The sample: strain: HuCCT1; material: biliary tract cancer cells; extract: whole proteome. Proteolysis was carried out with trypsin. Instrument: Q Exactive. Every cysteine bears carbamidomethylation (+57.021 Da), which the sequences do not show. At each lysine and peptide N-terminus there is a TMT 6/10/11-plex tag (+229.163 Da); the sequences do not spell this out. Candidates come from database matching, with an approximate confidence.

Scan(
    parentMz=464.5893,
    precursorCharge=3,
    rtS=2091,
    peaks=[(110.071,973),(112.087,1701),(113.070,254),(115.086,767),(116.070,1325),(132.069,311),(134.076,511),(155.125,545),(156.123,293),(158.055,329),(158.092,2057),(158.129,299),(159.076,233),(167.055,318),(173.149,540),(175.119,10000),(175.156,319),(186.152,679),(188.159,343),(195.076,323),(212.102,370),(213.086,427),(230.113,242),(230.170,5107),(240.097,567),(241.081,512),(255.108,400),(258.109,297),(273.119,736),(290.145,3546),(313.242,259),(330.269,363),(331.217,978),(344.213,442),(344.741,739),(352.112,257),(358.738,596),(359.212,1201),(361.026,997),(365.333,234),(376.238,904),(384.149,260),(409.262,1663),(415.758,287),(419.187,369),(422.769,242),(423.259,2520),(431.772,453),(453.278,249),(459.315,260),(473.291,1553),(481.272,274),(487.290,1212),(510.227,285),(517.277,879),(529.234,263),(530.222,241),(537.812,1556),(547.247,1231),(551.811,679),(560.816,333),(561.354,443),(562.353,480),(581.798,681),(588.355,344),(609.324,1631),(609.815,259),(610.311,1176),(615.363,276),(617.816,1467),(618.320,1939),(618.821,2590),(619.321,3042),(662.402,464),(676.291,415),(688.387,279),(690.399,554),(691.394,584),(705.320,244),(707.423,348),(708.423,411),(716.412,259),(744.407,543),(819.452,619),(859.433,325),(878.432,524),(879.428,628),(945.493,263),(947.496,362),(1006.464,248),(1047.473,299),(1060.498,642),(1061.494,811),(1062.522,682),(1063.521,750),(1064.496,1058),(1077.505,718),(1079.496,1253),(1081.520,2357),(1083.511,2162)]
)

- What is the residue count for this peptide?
  Residues: 7.

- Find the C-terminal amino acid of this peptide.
  R = arginine.

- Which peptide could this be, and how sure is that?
  EKEQEDR (confidence 99%)

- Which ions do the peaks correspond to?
  112.09,immonium R-NH3
158.09,y1-NH3+
175.12,y1+
230.17,tag ion
273.12,y2-NH3+
290.15,y2+
331.22,a1+
358.74,b2++
359.21,b1+
419.19,y3+
423.26,b3++
487.29,b4++
517.28,y6++
529.23,y4-H2O+
530.22,y4-NH3+
547.25,y4+
551.81,b5++
609.32,b6++
615.36,int. KEQ
676.29,y5+
744.41,int. KEQE

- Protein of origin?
  Src substrate cortactin (CTTN, Q14247), residues 360 to 366.